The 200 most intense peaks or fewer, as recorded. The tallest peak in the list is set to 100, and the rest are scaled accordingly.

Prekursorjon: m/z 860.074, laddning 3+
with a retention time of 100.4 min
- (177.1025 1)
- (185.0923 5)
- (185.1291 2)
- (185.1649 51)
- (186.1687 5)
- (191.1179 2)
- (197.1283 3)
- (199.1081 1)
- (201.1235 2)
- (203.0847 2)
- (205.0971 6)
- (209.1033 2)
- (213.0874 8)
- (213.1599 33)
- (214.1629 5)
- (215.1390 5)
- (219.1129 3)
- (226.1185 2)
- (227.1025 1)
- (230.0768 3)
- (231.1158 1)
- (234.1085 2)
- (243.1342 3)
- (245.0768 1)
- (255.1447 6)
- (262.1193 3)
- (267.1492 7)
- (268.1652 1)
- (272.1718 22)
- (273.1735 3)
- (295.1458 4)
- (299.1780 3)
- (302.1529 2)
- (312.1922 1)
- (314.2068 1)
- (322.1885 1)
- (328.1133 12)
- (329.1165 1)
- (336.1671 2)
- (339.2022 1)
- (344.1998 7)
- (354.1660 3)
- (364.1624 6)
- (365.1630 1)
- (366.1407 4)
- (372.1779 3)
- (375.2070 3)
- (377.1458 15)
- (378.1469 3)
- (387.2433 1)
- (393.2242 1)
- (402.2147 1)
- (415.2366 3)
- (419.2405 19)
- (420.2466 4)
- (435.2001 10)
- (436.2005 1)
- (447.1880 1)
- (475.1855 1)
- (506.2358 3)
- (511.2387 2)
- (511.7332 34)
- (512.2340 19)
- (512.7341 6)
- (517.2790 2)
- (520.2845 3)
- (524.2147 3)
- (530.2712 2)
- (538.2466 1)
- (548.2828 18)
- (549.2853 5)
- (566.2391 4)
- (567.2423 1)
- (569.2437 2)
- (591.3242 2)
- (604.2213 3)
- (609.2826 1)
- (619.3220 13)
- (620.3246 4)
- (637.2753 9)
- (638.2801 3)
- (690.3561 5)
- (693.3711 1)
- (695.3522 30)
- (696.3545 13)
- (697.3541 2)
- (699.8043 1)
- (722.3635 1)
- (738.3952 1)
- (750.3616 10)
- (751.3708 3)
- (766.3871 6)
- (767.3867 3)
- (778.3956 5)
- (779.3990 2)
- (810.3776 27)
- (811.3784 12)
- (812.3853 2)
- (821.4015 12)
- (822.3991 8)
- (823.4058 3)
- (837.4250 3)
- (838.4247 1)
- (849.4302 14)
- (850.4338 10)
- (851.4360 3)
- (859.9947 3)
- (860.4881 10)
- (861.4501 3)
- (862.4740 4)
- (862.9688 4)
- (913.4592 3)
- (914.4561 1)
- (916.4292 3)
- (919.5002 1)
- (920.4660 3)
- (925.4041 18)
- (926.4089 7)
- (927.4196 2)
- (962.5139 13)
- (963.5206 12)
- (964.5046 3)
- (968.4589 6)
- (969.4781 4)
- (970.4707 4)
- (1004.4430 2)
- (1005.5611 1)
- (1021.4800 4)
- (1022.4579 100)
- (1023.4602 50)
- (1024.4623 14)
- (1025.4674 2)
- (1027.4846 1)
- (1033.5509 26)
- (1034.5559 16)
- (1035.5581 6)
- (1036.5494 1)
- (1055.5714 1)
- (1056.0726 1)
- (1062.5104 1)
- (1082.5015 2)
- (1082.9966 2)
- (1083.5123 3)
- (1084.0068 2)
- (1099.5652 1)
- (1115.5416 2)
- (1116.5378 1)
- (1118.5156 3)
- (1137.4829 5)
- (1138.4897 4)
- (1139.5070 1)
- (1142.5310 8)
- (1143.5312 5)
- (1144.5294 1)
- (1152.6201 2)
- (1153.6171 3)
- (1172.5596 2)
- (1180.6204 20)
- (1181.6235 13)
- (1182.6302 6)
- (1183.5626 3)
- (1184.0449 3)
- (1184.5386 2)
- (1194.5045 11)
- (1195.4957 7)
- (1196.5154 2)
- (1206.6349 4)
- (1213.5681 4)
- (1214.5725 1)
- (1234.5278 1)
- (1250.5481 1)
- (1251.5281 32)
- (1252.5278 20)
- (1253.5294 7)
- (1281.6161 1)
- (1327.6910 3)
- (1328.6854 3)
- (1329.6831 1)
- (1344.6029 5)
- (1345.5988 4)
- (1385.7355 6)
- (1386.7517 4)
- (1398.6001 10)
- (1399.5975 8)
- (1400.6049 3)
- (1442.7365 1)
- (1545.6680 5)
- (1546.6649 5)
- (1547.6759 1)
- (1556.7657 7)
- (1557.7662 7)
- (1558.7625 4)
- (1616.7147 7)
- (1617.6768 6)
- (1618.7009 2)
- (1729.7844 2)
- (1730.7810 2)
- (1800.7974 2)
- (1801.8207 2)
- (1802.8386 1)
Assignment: LVMAPEHAIAFFGGDPDN[Deamidated]FEFPR
Conf.: 99%
Elemental formula: C120H168N28O34S
Monoisotopic mass: 2577.1998 Da
Matched intensity: 77%
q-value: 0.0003
Protein: Dipeptidyl-peptidase (MXAN_3774, Q1D5W7)
Taxon: Myxococcus xanthus
Residues whose order the peaks leave open: L1-V2, P5-H7, P22-R23
Peak labels: 272.1718 [y2], 419.2405 [y3], 548.2828 [y4], 695.3522 [y5], 810.3776 [y6], 925.4041 [y7], 1022.4579 [y8], 511.7332 [y8 2+], 1137.4829 [y9], 569.2437 [y9 2+], 1194.5045 [y10], 1251.5281 [y11], 1398.6001 [y12], 699.8043 [y12 2+], 1545.6680 [y13], 1616.7147 [y14], 1729.7844 [y15], 1082.5015 [y19 2+], 213.1599 [b2], 344.1998 [b3], 415.2366 [b4], 778.3956 [b7], 849.4302 [b8], 962.5139 [b9], 1033.5509 [b10], 517.2790 [b10 2+], 1180.6204 [b11], 1327.6910 [b12], 1556.7657 [b15], 255.1447 [y2-NH3], 402.2147 [y3-NH3], 530.2712 [y4-H2O], 1004.4430 [y8-H2O], 185.1649 [a2], 387.2433 [a4], 1005.5611 [a10], 1152.6201 [a11], 177.1025 [FG-CO internal], 185.0923 [DP-CO internal], 185.1291 [AI internal], 191.1179 [AF-CO internal], 199.1081 [PE-CO internal], 203.0847 [MA internal], 205.0971 [FG internal], 209.1033 [HA internal], 213.0874 [DP internal], 219.1129 [AF internal], 227.1025 [PE internal], 230.0768 [GGD internal], 231.1158 [VM internal], 262.1193 [FGG internal], 267.1492 [FF-CO internal], 295.1458 [FF internal], 302.1529 [VMA internal], 322.1885 [HAI internal], 328.1133 [DPD internal], 364.1624 [PEH internal], 377.1458 [FGGD internal], 393.2242 [HAIA internal], 435.2001 [APEH internal], 475.1855 [PDN[Deamidated]F internal], 604.2213 [PDN[Deamidated]FE internal], 619.3220 [PEHAIA internal], 186.1687 [a2 isotope], 214.1629 [b2 isotope], 273.1735 [y2 isotope], 329.1165 [DPD internal isotope], 365.1630 [PEH internal isotope], 378.1469 [FGGD internal isotope], 420.2466 [y3 isotope], 436.2005 [APEH internal isotope], 512.2340 [y8 2+ isotope], 512.7341 [y8 2+ 2nd isotope], 549.2853 [y4 isotope], 620.3246 [PEHAIA internal isotope], 696.3545 [y5 isotope], 697.3541 [y5 2nd isotope], 779.3990 [b7 isotope], 811.3784 [y6 isotope], 812.3853 [y6 2nd isotope], 850.4338 [b8 isotope], 851.4360 [b8 2nd isotope], 926.4089 [y7 isotope], 927.4196 [y7 2nd isotope], 963.5206 [b9 isotope], 1023.4602 [y8 isotope], 1024.4623 [y8 2nd isotope], 1025.4674 [y8 3rd isotope], 1034.5559 [b10 isotope], 1035.5581 [b10 2nd isotope], 1082.9966 [y19 2+ isotope], 1138.4897 [y9 isotope], 1153.6171 [a11 isotope], 1181.6235 [b11 isotope], 1182.6302 [b11 2nd isotope], 1252.5278 [y11 isotope], 1253.5294 [y11 2nd isotope], 1328.6854 [b12 isotope], 1329.6831 [b12 2nd isotope], 1399.5975 [y12 isotope], 1400.6049 [y12 2nd isotope], 1546.6649 [y13 isotope], 1547.6759 [y13 2nd isotope], 1557.7662 [b15 isotope], 1558.7625 [b15 2nd isotope], 1730.7810 [y15 isotope]

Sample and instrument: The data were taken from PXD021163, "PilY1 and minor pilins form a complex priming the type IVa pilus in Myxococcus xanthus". Material from Myxococcus xanthus DK 1622 was analysed. Cells lysed in 2% SLS at 95 °C, reduced (TCEP), alkylated (iodoacetamide), acetone precipitated, trypsin digested, C18 desalted; nanoLC C18 120 min gradient on Q Exactive Plus, data-dependent MS/MS, label-free quantification (iBAQ). Proteolysis was carried out with trypsin.